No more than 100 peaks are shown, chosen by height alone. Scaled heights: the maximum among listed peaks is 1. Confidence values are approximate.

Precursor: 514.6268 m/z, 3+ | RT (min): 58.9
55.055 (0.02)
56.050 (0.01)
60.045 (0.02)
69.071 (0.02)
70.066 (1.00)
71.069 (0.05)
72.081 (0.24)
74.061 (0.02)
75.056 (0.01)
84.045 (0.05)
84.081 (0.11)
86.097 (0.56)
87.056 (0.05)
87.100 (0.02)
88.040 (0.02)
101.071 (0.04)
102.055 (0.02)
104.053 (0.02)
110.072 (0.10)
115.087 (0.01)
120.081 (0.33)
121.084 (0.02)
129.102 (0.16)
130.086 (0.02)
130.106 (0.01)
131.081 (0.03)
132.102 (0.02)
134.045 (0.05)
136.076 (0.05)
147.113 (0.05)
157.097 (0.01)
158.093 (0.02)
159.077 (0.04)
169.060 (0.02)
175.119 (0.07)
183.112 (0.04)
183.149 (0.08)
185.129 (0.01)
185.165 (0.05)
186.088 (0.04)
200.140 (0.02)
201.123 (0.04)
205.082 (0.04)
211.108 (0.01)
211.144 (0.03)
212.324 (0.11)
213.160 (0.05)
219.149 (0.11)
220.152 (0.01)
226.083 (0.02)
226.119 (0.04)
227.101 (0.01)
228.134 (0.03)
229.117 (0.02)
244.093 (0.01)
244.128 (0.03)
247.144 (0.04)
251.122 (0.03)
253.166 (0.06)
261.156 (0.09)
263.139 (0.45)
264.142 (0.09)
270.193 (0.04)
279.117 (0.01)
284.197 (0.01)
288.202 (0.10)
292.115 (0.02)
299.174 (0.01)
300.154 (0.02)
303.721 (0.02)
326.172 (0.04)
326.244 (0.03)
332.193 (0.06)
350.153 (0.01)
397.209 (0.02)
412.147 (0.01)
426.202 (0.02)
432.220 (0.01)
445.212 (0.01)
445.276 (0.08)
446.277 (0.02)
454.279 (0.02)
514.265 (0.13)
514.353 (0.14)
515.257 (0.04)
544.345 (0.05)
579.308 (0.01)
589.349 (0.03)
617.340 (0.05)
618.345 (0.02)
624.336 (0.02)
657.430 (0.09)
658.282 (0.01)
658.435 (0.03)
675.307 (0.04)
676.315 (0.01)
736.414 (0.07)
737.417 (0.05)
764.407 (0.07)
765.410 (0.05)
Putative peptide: FVGQENPILVLANK
Probability: 99%
Mods: none
Chemical formula: C71H116N18O20
Monoisotopic mass: 1540.8613 Da
Share of listed intensity explained: 61%
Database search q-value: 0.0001
Source protein: GTP-binding protein YqeH (FTRO_0060290, A0A3F3HGW9)
Position in protein: 120-133
Taxon: Fructobacillus tropaeoli
Precursor neutral mass: 1540.859 Da
Stretches of unproven order: F1-V2, G3-Q4, E5-N6, P7-I8
Fragment matches: immonium P (70.066), immonium P isotope (71.069), immonium V (72.081), y1 2+ (74.061), immonium E-H2O (84.045), immonium K-NH3 (84.081), immonium L/I (86.097), immonium N (87.056), immonium L/I isotope (87.100), immonium Q (101.071), immonium E (102.055), immonium F (120.081), immonium F isotope (121.084), y1-H2O (129.102), y1-NH3 (130.086), y1-H2O isotope (130.106), y2 2+ (131.081), y1 (147.113), internal VG (157.097), internal GQ-CO (158.093), internal PI-CO (183.149), internal LA (185.129), internal LV-CO (185.165), internal GQ (186.088), internal PI (211.144), internal LV (213.160), a2 (219.149), a2 isotope (220.152), internal EN-H2O (226.083), internal EN (244.093), y2-NH3 (244.128), b2 (247.144), y2 (261.156), internal VLA (284.197), internal LAN (299.174), internal ILV (326.244), y3 (332.193), b4 (432.220), y4 (445.276), y4 isotope (446.277), y5 (544.345), y6 (657.430), b6-NH3 (658.282), y6 isotope (658.435), b6 (675.307), b6 isotope (676.315)

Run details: The sample originates from Fructobacillus tropaeoli. The sample: strain: CRL 2034; material: cell-free extract; medium: MRSf; time: 24 h growth; extract: size-exclusion chromatography selenium peak fraction, trypsin digest. Proteins were subjected to digestion with trypsin. MS/MS on Q Exactive HF, fragmentation by HCD.